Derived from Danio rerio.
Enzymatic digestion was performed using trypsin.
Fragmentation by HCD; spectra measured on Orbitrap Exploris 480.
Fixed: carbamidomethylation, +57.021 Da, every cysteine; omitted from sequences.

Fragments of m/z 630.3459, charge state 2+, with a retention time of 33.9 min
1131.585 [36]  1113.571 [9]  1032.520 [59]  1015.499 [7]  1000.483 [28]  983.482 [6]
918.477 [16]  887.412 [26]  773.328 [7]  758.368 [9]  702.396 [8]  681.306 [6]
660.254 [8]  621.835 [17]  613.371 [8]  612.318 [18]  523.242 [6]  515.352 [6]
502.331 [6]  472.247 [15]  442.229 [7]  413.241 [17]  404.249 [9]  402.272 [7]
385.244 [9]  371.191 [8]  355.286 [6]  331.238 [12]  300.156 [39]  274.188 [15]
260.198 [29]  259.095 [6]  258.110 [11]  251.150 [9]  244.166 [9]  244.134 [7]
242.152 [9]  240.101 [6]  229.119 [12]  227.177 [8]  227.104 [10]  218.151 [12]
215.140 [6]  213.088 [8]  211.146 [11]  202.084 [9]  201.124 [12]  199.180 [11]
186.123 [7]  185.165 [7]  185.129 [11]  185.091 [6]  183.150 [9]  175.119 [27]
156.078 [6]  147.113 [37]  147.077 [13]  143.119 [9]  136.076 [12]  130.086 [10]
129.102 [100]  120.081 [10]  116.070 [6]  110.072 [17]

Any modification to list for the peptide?
No, nothing to report.

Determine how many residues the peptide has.
Peptide length = 11 residues.

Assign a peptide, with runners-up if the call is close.
- KVNSEAEEILK | 0.99

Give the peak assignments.
* 129.10 = y1-H2O
* 1032.52 = y9
* 147.11 = y1
* 1131.59 = y10
* 260.20 = y2
* 1000.48 = b9
* 887.41 = b8
* 621.84 = p-NH3++
* 918.48 = y8
* 211.15 = b2-NH3
* 130.09 = y1-NH3
* 758.37 = b7
* 1113.57 = b10
* 702.40 = y6
* 1015.50 = y9-NH3
* 502.33 = y4
* 983.48 = b9-NH3